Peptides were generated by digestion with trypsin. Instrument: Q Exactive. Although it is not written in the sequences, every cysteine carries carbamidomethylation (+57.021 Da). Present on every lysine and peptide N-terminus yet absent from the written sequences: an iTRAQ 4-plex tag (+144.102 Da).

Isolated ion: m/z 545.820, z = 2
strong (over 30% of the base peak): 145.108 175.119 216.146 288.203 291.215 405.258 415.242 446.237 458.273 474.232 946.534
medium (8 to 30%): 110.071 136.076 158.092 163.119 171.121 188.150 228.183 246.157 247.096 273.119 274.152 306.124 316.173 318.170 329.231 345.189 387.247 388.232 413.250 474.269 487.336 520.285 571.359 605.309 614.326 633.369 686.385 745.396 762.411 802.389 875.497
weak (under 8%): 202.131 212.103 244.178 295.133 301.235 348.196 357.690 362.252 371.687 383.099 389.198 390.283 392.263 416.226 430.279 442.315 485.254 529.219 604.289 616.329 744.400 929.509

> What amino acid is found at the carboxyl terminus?
Lysine, written K.

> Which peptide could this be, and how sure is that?
1. AIEIDNK - 0.99

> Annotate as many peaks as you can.
405.258 y2, 291.215 y1, 145.108 cleaved tag, 458.273 b3, 216.146 b1, 762.411 y5, 387.247 y2-H2O, 520.285 y3, 633.369 y4, 875.497 y6, 686.385 b5, 188.150 a1, 388.232 y2-NH3, 329.231 b2, 571.359 b4, 744.400 y5-H2O, 430.279 a3, 301.235 a2

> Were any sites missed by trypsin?
No site was missed.